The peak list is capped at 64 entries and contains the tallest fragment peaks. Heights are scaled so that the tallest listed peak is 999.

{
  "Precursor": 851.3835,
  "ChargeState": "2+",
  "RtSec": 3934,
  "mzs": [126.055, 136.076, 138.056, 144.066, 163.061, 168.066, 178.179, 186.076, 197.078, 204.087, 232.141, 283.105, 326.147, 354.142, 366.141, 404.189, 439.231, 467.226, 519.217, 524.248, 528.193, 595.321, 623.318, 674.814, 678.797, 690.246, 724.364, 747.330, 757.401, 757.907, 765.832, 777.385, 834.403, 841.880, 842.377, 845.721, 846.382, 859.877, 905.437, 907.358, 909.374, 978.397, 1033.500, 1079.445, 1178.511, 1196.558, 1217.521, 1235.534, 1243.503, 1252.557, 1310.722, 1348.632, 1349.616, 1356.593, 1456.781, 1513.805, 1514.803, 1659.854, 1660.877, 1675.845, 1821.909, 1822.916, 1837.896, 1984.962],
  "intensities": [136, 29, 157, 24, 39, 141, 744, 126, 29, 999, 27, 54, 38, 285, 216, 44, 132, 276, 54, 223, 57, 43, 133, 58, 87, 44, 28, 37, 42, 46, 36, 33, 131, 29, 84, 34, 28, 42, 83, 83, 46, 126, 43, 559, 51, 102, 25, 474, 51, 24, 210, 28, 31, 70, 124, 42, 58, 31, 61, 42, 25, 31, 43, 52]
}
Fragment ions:
232.141 y2 +GR
404.189 y4 +GD
519.217 y5 +D
747.330 y7 +DI
907.358 y8 +C[+57.0215]
978.397 y9 +A
1079.445 y10 +T
1178.511 y11 +V
1235.534 y12 +G
674.814 y13^2 +I
283.105 b3 +[-17.0265]-QGN
354.142 b4 +A
467.226 b5 +I
524.248 b6 +G
623.318 b7 +V
724.364 b8 +T
1217.521 y12-18
777.385 b9-18
326.147 a4
439.231 a5
595.321 a7
842.377 prec-18^2
Top hit: [-17.0265]-QGNAIGVTAC[+57.0215]DIDGDGR
How sure: 99%
Could also be: none close
Formula: C67H108N22O28S; Calculated mass: 1700.7424 Da; Backbone bonds with an ion: 11 of 16; Precursor neutral mass: 1700.752 Da

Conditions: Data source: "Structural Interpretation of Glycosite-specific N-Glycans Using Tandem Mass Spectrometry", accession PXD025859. The protease here was trypsin. Acquisition details: instrument Orbitrap Fusion Lumos, fragmentation HCD.